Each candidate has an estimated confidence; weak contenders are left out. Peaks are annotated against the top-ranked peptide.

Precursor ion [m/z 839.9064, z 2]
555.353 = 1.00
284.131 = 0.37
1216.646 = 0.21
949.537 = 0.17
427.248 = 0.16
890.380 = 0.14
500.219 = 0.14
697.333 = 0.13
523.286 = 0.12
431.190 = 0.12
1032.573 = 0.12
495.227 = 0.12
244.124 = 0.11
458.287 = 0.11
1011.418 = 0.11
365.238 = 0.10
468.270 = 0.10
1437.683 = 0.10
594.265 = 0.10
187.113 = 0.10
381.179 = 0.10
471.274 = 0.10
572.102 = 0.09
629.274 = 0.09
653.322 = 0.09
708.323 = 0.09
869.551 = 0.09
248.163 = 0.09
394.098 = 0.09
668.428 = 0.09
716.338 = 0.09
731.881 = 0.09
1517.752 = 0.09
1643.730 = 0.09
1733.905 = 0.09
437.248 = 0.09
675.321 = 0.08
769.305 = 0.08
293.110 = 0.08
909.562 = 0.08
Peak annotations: 248.16 [y2], 555.35 [y5], 668.43 [y6], 1032.57 [y9], 731.88 [y13²⁺], 1011.42 [b9], 431.19 [internal PGEF]
Peptide matches:
1) [Acetyl]-SSPGEFYNSLPPITK, strong, 90%
Chemical formula: C77H115N17O25
Monoisotopic mass: 1677.8250 Da
Mass error: -15.9 ppm
Share of listed intensity explained: 30%
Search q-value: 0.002
Residues the ladder does not order: S1-S2, P3-F6, Y7-S9, P11-I13, T14-K15

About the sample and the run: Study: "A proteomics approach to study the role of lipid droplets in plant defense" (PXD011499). The biological source of the sample is Arabidopsis thaliana. Sample conditions: material: leaf lipid droplets. The proteins underwent trypsin digestion. Instrument used: TripleTOF 5600.